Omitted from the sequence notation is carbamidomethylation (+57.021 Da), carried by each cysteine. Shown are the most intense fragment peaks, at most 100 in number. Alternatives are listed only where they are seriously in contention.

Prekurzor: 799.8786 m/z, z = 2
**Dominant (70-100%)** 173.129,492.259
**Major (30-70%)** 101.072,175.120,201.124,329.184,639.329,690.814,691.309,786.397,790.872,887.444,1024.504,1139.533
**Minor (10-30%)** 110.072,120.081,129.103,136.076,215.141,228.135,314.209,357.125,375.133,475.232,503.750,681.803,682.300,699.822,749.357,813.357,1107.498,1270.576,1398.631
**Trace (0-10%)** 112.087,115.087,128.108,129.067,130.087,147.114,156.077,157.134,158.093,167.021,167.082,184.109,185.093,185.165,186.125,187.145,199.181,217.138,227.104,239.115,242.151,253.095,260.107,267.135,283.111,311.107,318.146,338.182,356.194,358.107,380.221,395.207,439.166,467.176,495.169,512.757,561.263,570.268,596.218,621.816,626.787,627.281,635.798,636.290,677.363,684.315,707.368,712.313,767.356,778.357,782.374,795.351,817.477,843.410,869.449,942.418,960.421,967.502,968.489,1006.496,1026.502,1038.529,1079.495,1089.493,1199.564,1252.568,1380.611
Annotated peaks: y1 +R at 175.120, y2 +Y at 338.182, y3 +G at 395.207, y4 +P at 492.259, y5 +F at 639.329, y6 +F at 786.397, y7 +T at 887.444, y8 +H at 1024.504, y8^2+ at 512.757, y9 +D at 1139.533, y9^2+ at 570.268, y10 +M at 1270.576, y11 +Q at 1398.631, y11^2+ at 699.822, y12^2+ +V at 749.357, b2 +TV at 201.124, b3 +Q at 329.184, b6 +MDH at 712.313, b7 +T at 813.357, b8 +F at 960.421, b9 +F at 1107.498, y1-NH3 at 158.093, y4-NH3 at 475.232, y8-H2O at 1006.496, y8-H2O^2+ at 503.750, y9-H2O^2+ at 561.263, y10-H2O at 1252.568, y10-H2O^2+ at 626.787, y10-NH3^2+ at 627.281, y11-H2O at 1380.611, y11-H2O^2+ at 690.814, y11-NH3^2+ at 691.309, b7-H2O at 795.351, b8-H2O at 942.418, b9-H2O at 1089.493, a2 at 173.129, a6 at 684.315, precursor-H2O^2+ at 790.872, internal VQ at 228.135, internal HT at 239.115, internal DH at 253.095, internal QM at 260.107, internal PGY at 318.146, internal QMD at 375.133, immonium Q at 101.072, immonium H at 110.072, immonium R-NH3 at 112.087, immonium F at 120.081, immonium Y at 136.076
Peptide call: TVQMDHTFFPGYR - 0.99
Modifications: none
Molecular formula: C73H103N19O20S
Precursor mass error: +4.9 ppm
Share of listed intensity explained: 78%
Protein match: Xanthine dehydrogenase/oxidase (XDH, P47989)
Protein positions: 382-394
Organism: Homo sapiens
Precursor neutral mass: 1597.743 Da

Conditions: Biological source: Homo sapiens. Experimental condition: method: Q Exactive, LC-MS/MS. Proteins were subjected to digestion with trypsin. The spectra were recorded with HCD fragmentation.